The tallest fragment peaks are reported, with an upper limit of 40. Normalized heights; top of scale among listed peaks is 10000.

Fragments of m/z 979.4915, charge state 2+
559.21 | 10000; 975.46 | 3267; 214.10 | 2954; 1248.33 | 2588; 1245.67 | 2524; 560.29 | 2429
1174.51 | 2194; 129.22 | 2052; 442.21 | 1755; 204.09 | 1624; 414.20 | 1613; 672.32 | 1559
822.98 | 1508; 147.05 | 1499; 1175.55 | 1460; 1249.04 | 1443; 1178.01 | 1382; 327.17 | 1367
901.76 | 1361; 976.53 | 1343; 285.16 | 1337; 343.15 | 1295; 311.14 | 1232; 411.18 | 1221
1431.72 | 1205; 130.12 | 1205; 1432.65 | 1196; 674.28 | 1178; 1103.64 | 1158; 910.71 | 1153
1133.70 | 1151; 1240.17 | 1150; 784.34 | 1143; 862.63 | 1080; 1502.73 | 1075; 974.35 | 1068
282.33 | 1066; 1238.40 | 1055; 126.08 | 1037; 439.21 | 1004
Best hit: VNLEAGEAAQSSEIPESVK
Certainty: 99%
Other contenders: none
Molecular formula: C82H136N22O33; Theoretical neutral mass: 1956.9640 Da; Precursor mass error: +2.3 ppm; Protein: Paraneoplastic antigen-like protein 8A (Pnma8a, Q80VM8); Order taken from the database: V1-N2, G6-E7, S11-E13, P15-V18
Fragment ions: y1 147.05, b2 214.10, b3 327.17, b4-NH3 439.21, y5 559.21, y5 iso1 560.29, y6 672.32, b8 784.34, y9 975.46, y9 iso1 976.53, y10 1103.64, y11 1174.51, y11 iso1 1175.55, y12 1245.67, y14 1431.72, y14 iso1 1432.65, y15 1502.73

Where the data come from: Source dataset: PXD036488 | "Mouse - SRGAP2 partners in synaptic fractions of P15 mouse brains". Source organism: Mus musculus. Conditions of this sample: strain: Swiss; material: brain synaptic membrane fraction; time: postnatal day 15; extract: co-immunoprecipitation, on-bead tryptic digest. The proteins were cleaved with trypsin. Fragment spectra were generated by HCD and measured on Orbitrap Fusion. Fragments were measured at unit resolution, so match them within 0.5 m/z.